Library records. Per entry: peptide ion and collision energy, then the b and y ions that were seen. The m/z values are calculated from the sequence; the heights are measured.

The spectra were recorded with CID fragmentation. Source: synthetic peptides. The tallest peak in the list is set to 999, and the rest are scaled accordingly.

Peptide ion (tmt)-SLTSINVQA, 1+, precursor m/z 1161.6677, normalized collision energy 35
430.286 [50] b2
531.334 [120] b3
618.366 [210] b4
731.450 [330] b5
732.389 [20] y7
845.493 [719] b6
944.561 [999] b7
1072.620 [949] b8

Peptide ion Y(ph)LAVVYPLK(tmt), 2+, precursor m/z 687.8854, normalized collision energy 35
357.121 [60] b2
375.242 [60] y4++
376.276 [849] y1
424.776 [10] y5++
428.158 [190] b3
474.310 [80] y6++
489.360 [320] y2
509.829 [30] y7++
527.227 [290] b4
566.371 [40] y8++
586.413 [769] y3
626.295 [679] b5
749.476 [999] y4
789.358 [509] b6
848.544 [460] y5
886.411 [60] b7
947.613 [70] y6
999.495 [170] b8
1018.650 [70] y7

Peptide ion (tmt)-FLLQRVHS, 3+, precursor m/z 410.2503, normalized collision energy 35
243.109 [76] y2
249.643 [30] y4++
313.672 [61] y5++
342.177 [45] y3
370.214 [61] y6++
377.239 [257] b1
426.756 [30] y7++
444.287 [620] b5++
490.323 [545] b2
493.821 [999] b6++
498.278 [106] y4
562.351 [862] b7++
603.407 [136] b3
626.337 [166] y5
739.421 [15] y6

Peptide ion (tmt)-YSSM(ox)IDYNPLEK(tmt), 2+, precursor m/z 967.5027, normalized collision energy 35
376.276 [256] y1
393.234 [102] b1
480.266 [77] b2
505.318 [128] y2
567.298 [77] b3
618.402 [51] y3
714.333 [102] b4
715.455 [666] y4
827.417 [102] b5
829.498 [205] y5
942.444 [589] b6
992.561 [999] y6
1105.507 [77] b7
1107.588 [230] y7
1219.550 [205] b8
1220.672 [282] y8
1429.687 [26] b10
1454.740 [51] y10
1541.772 [51] y11
1558.730 [77] b11

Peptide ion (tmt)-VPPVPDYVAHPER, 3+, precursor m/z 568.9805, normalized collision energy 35
175.119 [30] y1
269.640 [40] y4++
305.159 [50] y5++
329.239 [280] b1
354.693 [40] y6++
401.214 [320] y3
426.291 [40] b2
493.738 [10] y8++
523.344 [10] b3
538.273 [340] y4
542.265 [999] y9++
609.310 [390] y5
622.413 [859] b4
640.325 [20] y11++
652.864 [150] b10++
688.852 [200] y12++
708.379 [120] y6
765.911 [70] b12++
834.492 [190] b6
871.442 [50] y7
986.469 [30] y8
997.556 [40] b7
1083.522 [110] y9
1096.624 [30] b8
1167.661 [50] b9

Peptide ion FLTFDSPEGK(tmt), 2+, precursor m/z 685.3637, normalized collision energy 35
261.160 [40] b2
362.207 [120] b3
373.716 [20] y5++
376.276 [230] y1
431.229 [30] y6++
433.297 [230] y2
504.764 [90] y7++
509.276 [40] b4
555.287 [220] y8++
562.340 [80] y3
611.829 [30] y9++
624.303 [300] b5
659.393 [999] y4
711.335 [190] b6
746.425 [460] y5
808.388 [30] b7
861.452 [390] y6
937.430 [40] b8
994.452 [90] b9
1008.520 [180] y7
1109.568 [50] y8
1222.652 [10] y9

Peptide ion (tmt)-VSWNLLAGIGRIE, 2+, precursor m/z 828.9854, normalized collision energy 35
329.239 [130] b1
414.751 [10] y8++
416.271 [80] b2
417.246 [30] y3
474.267 [80] y4
587.351 [40] y5
602.350 [60] b3
644.373 [170] y6
664.870 [20] y12++
698.917 [999] b11++
715.410 [190] y7
716.393 [360] b4
755.459 [300] b12++
941.578 [90] y9
942.561 [290] b6
1013.598 [190] b7
1055.621 [140] y10
1070.620 [160] b8
1183.704 [100] b9
1240.725 [30] b10
1241.700 [110] y11
1328.732 [310] y12

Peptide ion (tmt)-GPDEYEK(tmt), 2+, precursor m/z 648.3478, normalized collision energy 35
287.192 [94] b1
376.276 [219] y1
499.271 [999] b3
505.318 [94] y2
628.314 [187] b4
668.382 [187] y3
791.377 [62] b5
797.424 [843] y4
920.420 [187] b6
1009.504 [187] y6